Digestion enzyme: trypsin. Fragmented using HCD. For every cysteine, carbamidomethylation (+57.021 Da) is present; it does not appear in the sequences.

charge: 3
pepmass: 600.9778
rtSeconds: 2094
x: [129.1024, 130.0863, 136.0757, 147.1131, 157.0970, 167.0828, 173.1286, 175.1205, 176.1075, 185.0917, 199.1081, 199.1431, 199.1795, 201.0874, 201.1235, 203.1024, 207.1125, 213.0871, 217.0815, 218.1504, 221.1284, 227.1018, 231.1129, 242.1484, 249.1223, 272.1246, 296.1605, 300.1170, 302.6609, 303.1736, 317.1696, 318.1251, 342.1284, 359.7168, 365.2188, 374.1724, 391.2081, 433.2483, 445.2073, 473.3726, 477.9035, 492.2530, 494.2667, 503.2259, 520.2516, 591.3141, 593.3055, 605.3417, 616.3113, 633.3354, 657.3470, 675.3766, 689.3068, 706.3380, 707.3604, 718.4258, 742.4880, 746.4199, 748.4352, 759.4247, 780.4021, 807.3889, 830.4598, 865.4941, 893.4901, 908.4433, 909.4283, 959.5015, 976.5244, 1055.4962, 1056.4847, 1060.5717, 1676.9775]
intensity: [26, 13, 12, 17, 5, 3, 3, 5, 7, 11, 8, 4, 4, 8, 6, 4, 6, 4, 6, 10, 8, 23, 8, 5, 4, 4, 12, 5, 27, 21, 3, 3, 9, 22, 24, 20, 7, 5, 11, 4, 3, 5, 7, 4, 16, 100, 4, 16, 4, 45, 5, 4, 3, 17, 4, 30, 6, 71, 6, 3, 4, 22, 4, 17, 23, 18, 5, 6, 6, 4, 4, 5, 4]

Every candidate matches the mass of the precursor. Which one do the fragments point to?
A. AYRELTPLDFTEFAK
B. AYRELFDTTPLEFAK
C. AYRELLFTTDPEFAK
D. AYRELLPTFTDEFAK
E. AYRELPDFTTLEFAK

C fits best. Matched b and y ions: 8 for A, 9 for B, 16 for C, 10 for D and 8 for E.

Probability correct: 99%
Fragment annotation:
m/z 147.1131: y1
m/z 218.1504: y2
m/z 365.2188: y3
m/z 494.2667: y4
m/z 591.3141: y5
m/z 296.1605: y5^2
m/z 706.3380: y6
m/z 807.3889: y7
m/z 908.4433: y8
m/z 1055.4962: y9
m/z 391.2081: b3
m/z 520.2516: b4
m/z 633.3354: b5
m/z 317.1696: b5^2
m/z 746.4199: b6
m/z 893.4901: b7
m/z 129.1024: y1-H2O
m/z 130.0863: y1-NH3
m/z 201.1235: y2-NH3
m/z 689.3068: y6-NH3
m/z 503.2259: b4-NH3
m/z 616.3113: b5-NH3
m/z 976.5244: b8-H2O
m/z 207.1125: a2
m/z 492.2530: a4
m/z 605.3417: a5
m/z 718.4258: a6
m/z 865.4941: a7
m/z 185.0917: int. DP-CO
m/z 199.1081: int. PE-CO
m/z 203.1024: int. TT
m/z 213.0871: int. DP
m/z 217.0815: int. TD
m/z 221.1284: int. FT-CO
m/z 227.1018: int. PE
m/z 231.1129: int. FT-H2O
m/z 249.1223: int. FT
m/z 342.1284: int. DPE
m/z 374.1724: int. PEF
m/z 445.2073: int. PEFA
m/z 136.0757: Y immonium